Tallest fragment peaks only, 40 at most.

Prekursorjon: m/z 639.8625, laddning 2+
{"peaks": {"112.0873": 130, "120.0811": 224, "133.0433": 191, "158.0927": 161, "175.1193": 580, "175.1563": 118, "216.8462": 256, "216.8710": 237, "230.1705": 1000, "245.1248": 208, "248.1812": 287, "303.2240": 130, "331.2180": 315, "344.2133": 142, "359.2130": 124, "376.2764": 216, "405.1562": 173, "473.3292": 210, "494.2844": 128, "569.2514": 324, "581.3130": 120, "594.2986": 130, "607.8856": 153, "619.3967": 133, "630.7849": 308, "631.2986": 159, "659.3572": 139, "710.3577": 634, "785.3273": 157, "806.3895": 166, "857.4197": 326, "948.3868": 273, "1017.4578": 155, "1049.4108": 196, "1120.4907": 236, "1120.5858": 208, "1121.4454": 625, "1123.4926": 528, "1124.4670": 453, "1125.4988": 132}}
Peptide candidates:
1. (+229.16)-EC(+57.02)SLSPK(+229.16), 90%
PTMs: a TMT 6/10/11-plex tag on the N-terminus, carbamidomethylation on C2 and a TMT 6/10/11-plex tag on K7 | Calculated mass: 1277.7055 Da | Mass error: +3.9 ppm | Share of listed intensity explained: 21% | Bond coverage: 3 of 6
Fragment annotation: immonium C(cam) 133.0433, intact tag 230.1705, a1 331.2180, b1 359.2130, y1 376.2764, y2 473.3292, b5 806.3895

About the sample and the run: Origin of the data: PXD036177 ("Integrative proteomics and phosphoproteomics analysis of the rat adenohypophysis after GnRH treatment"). Species of origin: Rattus norvegicus. Adenohypophysis lysed in 8 M urea, reduced, alkylated, trypsin digested, TMT labelled, high-pH reverse-phase fractionated, IMAC phosphopeptide enrichment; EASY-nLC 1200 nanoLC coupled to Q Exactive HF-X, DDA, MaxQuant. Conditions of this sample: material: adenohypophysis; multiplexed conditions: negative control and GnRH (gonadorelin) treated. Proteolysis: trypsin. The technique used to fragment the peptides was HCD.